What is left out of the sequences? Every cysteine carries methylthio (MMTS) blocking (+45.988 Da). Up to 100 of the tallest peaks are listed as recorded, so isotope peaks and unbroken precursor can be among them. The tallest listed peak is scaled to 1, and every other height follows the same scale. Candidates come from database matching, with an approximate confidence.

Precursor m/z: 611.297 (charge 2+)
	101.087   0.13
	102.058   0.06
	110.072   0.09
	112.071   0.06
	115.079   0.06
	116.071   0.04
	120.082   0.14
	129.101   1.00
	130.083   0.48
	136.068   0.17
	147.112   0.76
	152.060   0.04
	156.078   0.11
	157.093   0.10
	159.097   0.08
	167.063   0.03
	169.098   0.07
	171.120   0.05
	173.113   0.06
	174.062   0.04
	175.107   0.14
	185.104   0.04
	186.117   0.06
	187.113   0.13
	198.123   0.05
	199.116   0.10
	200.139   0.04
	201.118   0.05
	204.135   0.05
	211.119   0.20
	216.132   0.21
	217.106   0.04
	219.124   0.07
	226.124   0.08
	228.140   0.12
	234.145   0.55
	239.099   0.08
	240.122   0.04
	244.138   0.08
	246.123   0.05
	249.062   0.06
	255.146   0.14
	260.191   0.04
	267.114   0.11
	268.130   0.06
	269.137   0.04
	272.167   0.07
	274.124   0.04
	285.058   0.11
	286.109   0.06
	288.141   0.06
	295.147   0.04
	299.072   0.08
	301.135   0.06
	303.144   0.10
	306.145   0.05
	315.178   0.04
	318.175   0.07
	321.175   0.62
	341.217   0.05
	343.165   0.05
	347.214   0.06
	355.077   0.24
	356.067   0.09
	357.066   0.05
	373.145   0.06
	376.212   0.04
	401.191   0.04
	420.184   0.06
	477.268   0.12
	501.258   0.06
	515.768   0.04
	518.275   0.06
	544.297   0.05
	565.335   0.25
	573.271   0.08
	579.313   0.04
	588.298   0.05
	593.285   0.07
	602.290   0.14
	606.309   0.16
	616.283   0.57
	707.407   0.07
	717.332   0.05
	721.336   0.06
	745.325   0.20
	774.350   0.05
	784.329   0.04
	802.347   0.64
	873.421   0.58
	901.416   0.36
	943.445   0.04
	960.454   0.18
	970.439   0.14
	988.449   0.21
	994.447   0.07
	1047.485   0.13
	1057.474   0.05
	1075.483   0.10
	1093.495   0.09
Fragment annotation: y1-H2O (129.101); y1 (147.112); b2-NH3 (211.119); y2-H2O (216.132); y2 (234.145); internal RS (244.138); y6-NH3++ (295.147); b3 (315.178); y3 (321.175); y5 (477.268); b4 (501.258); y6-H2O (588.298); parent-H2O++ (602.290); y6 (606.309); b5 (616.283); a6 (717.332); y7 (721.336); b6 (745.325); a7 (774.350); b7-H2O (784.329); b7 (802.347); a8 (873.421); b8 (901.416); a9 (960.454); b9-H2O (970.439); b9 (988.449); y9 (994.447); a10 (1047.485); b10-H2O (1057.474); b10 (1075.483)
First choice: ARSWDEGVSSK (0.99)
PTMs: none; Intensity explained: 57%; Backbone bonds with an ion: 9 of 10; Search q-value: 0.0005; Observed mass: 1220.579 Da; Order taken from the database: A1-R2

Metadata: Sample source (organism): Solanum tuberosum. The sample: material: tuber tissue. The proteins underwent trypsin digestion. Instrument of acquisition: Q Exactive.